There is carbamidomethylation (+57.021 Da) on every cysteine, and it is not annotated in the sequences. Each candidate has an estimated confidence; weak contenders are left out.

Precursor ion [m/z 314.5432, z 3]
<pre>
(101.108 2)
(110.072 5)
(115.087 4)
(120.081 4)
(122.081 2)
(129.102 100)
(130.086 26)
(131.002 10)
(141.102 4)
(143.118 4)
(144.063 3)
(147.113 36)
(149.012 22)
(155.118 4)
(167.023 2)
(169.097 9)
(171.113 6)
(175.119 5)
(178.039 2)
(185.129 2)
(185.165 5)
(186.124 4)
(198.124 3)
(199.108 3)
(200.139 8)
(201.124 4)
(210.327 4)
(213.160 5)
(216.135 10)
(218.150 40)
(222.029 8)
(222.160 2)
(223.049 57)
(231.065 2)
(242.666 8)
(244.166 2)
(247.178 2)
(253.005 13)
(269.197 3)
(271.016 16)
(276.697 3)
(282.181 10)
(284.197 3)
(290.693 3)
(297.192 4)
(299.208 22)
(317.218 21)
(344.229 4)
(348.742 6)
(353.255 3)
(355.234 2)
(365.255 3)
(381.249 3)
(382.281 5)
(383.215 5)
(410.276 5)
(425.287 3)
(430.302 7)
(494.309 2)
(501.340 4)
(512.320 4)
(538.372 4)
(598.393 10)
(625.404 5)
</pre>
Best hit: SKKPALVAK [confident]
Modified residues: none | Explained intensity: 58% | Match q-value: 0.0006 | Residues the ladder does not order: S1-K2
Explained peaks:
m/z 101.108: Imm-K
m/z 129.102: y1-H2O
m/z 130.086: y1-NH3
m/z 147.113: y1
m/z 198.124: b2-H2O
m/z 199.108: b2-NH3
m/z 200.139: y2-H2O
m/z 201.124: y2-NH3
m/z 216.135: b2
m/z 218.150: y2
m/z 282.181: int PAL
m/z 284.197: int ALV
m/z 297.192: int KPA
m/z 299.208: y3-H2O
m/z 317.218: y3
m/z 344.229: b3
m/z 355.234: y7-NH3++
m/z 381.249: int PALV
m/z 410.276: int KPAL
m/z 425.287: int KKPA
m/z 430.302: y4
m/z 494.309: b5-H2O
m/z 501.340: y5
m/z 512.320: b5
m/z 598.393: y6
m/z 625.404: b6

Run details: Taxon: Macrostomum lignano. Sample details: strain: DV1. Cleavage enzyme: trypsin. Which instrument and fragmentation? Q Exactive and HCD.